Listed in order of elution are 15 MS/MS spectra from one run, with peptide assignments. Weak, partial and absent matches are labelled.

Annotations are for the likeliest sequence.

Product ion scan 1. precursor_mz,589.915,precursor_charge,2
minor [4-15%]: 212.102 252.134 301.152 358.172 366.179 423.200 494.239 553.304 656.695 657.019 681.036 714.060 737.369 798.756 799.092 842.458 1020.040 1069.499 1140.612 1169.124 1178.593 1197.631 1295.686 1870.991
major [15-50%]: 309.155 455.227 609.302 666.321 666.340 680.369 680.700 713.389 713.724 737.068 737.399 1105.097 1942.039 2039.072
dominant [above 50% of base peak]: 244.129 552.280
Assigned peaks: none
Proposed peptide: unknown

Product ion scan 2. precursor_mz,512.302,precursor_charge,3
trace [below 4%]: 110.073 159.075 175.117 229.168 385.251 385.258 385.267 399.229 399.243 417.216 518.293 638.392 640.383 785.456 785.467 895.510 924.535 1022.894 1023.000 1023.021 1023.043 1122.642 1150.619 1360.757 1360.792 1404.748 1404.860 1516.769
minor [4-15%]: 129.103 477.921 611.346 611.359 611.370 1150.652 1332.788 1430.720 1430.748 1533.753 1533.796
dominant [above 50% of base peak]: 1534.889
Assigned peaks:
| m/z | ion |
|---|---|
| 175.117 | y1 |
| 385.258 | y3 |
| 611.346 | y5 |
| 895.510 | y8 |
| 399.229 | b3 |
| 640.383 | b5 |
| 924.535 | b8 |
| 1150.619 | b10 |
| 1360.757 | b12 |
| 1404.748 | y12-NH3 |
Proposed peptide: LERQLAGRPEPLR (prob. 0.85)

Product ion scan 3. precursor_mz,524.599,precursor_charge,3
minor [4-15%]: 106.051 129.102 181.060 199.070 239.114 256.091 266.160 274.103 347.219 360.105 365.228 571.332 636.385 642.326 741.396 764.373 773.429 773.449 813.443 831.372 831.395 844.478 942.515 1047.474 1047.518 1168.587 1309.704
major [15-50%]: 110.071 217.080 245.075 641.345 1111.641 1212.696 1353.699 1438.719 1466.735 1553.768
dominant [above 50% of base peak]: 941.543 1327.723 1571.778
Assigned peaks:
| m/z | ion |
|---|---|
| 636.385 | y5 |
| 773.449 | y6 |
| 844.478 | y7 |
| 941.543 | y8 |
| 1111.641 | y10 |
| 1212.696 | y11 |
| 1327.723 | y12 |
| 245.075 | b2 |
| 360.105 | b3 |
| 129.102 | y1-H2O |
| 1309.704 | y12-H2O |
| 1438.719 | y13-H2O |
| 217.080 | a2 |
| 1571.778 | precursor |
| 274.103 | DTG internal |
| 110.071 | H immonium |
Proposed peptide: DEDTGLPAHARYVK (prob. 0.90)

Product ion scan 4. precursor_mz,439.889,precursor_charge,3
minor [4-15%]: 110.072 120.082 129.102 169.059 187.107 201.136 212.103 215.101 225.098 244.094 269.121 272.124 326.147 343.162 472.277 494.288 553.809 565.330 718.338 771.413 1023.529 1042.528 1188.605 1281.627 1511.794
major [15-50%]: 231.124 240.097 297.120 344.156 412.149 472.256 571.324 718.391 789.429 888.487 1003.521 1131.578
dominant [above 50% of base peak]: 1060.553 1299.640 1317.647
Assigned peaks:
| m/z | ion |
|---|---|
| 344.156 | y3 |
| 472.256 | y4 |
| 571.324 | y5 |
| 718.391 | y6 |
| 789.429 | y7 |
| 888.487 | y8 |
| 1003.521 | y9 |
| 1060.553 | y10 |
| 1131.578 | y11 |
| 1188.605 | y12 |
| 326.147 | y3-H2O |
| 771.413 | y7-H2O |
| 1042.528 | y10-H2O |
| 169.059 | b2-H2O |
| 240.097 | b3-H2O |
| 297.120 | b4-H2O |
| 412.149 | b5-H2O |
| 1317.647 | precursor |
| 225.098 | HS internal |
| 244.094 | AGD internal |
| 272.124 | GDV internal |
| 343.162 | AGDV internal |
| 110.072 | H immonium |
| 120.082 | F immonium |
Proposed peptide: EGAGDVAFVKHST (prob. 0.99)

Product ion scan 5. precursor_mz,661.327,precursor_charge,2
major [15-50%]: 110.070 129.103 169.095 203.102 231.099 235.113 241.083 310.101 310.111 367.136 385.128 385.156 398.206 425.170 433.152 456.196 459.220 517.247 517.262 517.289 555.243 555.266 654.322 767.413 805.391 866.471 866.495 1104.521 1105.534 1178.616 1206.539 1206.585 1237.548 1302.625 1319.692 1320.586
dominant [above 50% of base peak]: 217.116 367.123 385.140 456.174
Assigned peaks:
| m/z | ion |
|---|---|
| 517.262 | y5 |
| 654.322 | y6 |
| 767.413 | y7 |
| 866.471 | y8 |
| 241.083 | b2 |
| 385.140 | b4 |
| 456.174 | b5 |
| 555.243 | b6 |
| 805.391 | b8 |
| 231.099 | y2-NH3 |
| 310.101 | b3-H2O |
| 367.123 | b4-H2O |
| 398.206 | PATQ internal |
| 110.070 | H immonium |
Proposed peptide: [Gln->pyro-Glu]-QESGAVIHPATQT (prob. 0.98)

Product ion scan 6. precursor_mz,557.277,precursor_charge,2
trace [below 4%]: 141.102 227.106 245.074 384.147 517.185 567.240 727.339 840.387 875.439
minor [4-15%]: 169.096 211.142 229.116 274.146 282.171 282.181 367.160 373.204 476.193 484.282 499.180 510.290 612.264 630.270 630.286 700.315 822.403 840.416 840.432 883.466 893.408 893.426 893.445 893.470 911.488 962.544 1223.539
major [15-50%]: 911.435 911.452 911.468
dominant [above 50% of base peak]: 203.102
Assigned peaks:
| m/z | ion |
|---|---|
| 203.102 | y2 |
| 274.146 | y3 |
| 484.282 | y5 |
| 229.116 | b2 |
| 630.270 | b7 |
| 727.339 | b8 |
| 840.416 | b9 |
| 911.452 | b10 |
| 612.264 | b7-H2O |
| 822.403 | b9-H2O |
| 893.445 | b10-H2O |
| 282.181 | APL internal |
Proposed peptide: LDEGGSAPLAPS (prob. 0.90)

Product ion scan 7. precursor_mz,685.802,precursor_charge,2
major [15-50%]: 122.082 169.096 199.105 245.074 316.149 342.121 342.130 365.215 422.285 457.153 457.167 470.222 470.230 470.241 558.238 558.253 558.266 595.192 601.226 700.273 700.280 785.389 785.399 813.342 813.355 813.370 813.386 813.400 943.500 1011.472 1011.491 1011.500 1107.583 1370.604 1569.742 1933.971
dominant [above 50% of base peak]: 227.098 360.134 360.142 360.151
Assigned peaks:
| m/z | ion |
|---|---|
| 360.142 | y3 |
| 558.238 | y5 |
| 813.370 | b8 |
| 1011.472 | b10 |
| 245.074 | y2-H2O |
| 342.130 | y3-H2O |
| 1370.604 | precursor |
| 457.153 | PEDD internal |
Proposed peptide: IPEDDSGVPTPED (prob. 0.60)

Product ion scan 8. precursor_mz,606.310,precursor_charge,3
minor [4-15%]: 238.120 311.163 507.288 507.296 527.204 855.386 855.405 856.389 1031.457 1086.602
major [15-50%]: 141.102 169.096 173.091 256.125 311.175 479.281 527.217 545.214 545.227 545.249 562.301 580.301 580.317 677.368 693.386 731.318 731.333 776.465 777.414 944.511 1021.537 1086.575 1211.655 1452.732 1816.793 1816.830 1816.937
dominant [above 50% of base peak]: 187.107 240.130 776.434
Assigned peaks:
| m/z | ion |
|---|---|
| 187.107 | y2 |
| 731.318 | y8 |
| 580.301 | b7 |
| 677.368 | b8 |
| 776.434 | b9 |
| 944.511 | b11 |
| 1086.602 | b13 |
| 169.096 | y2-H2O |
| 545.214 | y6-H2O |
| 855.386 | y10-H2O |
| 562.301 | b7-H2O |
| 507.288 | PAAAPV internal |
| 856.389 | y10-H2O iso1 |
Proposed peptide: TPAPAAAPVPAAAPASSSDPA (prob. 0.90)

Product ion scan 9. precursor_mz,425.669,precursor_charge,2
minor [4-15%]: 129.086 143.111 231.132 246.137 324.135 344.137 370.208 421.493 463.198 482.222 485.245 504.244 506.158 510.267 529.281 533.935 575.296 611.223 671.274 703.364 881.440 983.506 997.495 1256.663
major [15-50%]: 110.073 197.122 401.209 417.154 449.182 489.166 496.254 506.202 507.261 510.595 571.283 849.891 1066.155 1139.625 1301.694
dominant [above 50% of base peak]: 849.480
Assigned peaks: none
Proposed peptide: no reliable match

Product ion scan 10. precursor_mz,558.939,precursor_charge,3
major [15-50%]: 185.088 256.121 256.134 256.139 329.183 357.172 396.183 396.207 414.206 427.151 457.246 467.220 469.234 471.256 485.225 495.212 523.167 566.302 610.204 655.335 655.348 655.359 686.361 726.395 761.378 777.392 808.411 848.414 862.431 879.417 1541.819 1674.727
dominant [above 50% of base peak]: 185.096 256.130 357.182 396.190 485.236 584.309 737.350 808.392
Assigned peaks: none
Proposed peptide: no confident match

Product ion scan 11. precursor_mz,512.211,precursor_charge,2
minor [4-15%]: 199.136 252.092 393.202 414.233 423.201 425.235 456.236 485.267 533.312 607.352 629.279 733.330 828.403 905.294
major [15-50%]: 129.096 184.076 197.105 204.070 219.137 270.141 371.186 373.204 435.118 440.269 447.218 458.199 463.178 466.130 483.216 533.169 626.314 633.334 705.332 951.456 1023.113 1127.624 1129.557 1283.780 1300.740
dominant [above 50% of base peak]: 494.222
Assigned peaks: none
Proposed peptide: unknown

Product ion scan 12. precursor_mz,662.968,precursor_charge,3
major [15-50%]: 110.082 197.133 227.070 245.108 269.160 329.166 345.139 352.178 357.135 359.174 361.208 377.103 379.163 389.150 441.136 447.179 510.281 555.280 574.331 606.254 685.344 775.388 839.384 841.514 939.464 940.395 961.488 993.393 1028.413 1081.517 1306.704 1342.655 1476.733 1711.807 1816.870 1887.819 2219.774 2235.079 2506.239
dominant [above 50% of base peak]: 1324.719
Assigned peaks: none
Proposed peptide: not identified

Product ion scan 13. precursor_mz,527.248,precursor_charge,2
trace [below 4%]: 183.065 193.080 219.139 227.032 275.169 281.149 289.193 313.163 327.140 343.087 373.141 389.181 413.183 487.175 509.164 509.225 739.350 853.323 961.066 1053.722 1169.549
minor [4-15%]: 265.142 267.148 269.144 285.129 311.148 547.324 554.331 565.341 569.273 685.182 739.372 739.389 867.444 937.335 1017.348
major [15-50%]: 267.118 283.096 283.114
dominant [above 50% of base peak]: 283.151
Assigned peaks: none
Proposed peptide: no confident match

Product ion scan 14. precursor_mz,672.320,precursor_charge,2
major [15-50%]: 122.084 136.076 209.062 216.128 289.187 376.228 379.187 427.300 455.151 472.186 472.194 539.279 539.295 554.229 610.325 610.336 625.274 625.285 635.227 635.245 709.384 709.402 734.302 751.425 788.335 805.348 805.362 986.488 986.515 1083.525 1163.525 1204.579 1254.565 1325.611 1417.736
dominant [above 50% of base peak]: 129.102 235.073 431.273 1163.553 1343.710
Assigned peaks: none
Proposed peptide: unidentified

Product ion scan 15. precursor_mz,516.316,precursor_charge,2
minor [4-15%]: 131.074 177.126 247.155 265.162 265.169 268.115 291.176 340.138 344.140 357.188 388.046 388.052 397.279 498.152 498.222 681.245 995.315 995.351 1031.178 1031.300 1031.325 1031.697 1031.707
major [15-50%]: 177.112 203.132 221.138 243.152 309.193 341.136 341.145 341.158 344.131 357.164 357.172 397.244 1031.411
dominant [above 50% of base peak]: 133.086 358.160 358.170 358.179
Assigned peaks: none
Proposed peptide: no confident match

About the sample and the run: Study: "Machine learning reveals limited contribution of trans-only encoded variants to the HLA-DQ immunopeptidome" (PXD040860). Taxonomy: Homo sapiens. Sample details: run type: fraction series; strain: IHW09090; material: HLA-homozygous B lymphoblastoid cells; medium: RPMI with 15% fetal bovine serum and sodium pyruvate; extract: HLA-DQ-bound peptides (SPVL3 antibody affinity eluate); fraction: RP-HPLC fraction 17. Enzyme field: none; sample not digested. The mass spectrometer used for acquisition was TripleTOF 5600.